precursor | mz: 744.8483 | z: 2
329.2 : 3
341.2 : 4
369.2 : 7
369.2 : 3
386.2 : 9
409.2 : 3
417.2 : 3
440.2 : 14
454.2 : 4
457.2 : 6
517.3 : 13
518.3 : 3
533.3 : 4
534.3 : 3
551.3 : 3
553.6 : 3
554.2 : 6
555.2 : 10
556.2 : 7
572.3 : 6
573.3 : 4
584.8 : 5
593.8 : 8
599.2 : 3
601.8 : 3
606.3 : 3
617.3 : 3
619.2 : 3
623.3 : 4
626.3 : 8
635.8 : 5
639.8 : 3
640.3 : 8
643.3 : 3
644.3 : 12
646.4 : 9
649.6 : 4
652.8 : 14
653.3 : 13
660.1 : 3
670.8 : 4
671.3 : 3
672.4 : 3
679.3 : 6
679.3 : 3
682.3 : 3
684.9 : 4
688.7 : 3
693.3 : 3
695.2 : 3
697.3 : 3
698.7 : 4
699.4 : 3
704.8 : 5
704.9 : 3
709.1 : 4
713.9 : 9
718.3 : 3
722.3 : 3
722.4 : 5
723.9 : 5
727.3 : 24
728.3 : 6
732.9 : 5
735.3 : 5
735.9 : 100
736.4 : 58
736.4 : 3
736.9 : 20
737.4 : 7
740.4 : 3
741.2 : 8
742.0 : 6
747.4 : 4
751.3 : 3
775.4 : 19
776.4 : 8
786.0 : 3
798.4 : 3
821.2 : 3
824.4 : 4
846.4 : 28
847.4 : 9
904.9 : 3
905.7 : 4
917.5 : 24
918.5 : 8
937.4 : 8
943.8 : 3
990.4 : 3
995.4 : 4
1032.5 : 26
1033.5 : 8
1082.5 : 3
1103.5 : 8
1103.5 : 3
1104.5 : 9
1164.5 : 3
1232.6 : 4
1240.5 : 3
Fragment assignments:
517.3,y5
646.4,y6
775.4,y7
846.4,y8
917.5,y9
1032.5,y10
1103.5,y11
386.2,b3
457.2,b4
572.3,b5
643.3,b6
369.2,b3-NH3
440.2,b4-NH3
554.2,b5-H2O
555.2,b5-NH3
626.3,b6-NH3
697.3,b7-NH3
735.9,prec-H2O++
518.3,y5 13C
776.4,y7 13C
847.4,y8 13C
918.5,y9 13C
1033.5,y10 13C
Putative peptide: QEQADAAEERAGTL
How sure: 0.99
Modifications: none; Calculated mass: 1487.6852 Da; Share of listed intensity explained: 44%; Protein: Isoform 5 of Tropomyosin alpha-1 chain (TPM1, P09493-5); Protein positions: 18-31

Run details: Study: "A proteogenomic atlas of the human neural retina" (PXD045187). The biological material was derived from Homo sapiens. Experimental condition: material: neural retina; clinical group: healthy (no visual impairment). Digestion was done with chymotrypsin. Acquired on timsTOF Pro 2. Fragments were measured at unit resolution, so match them within 0.5 m/z.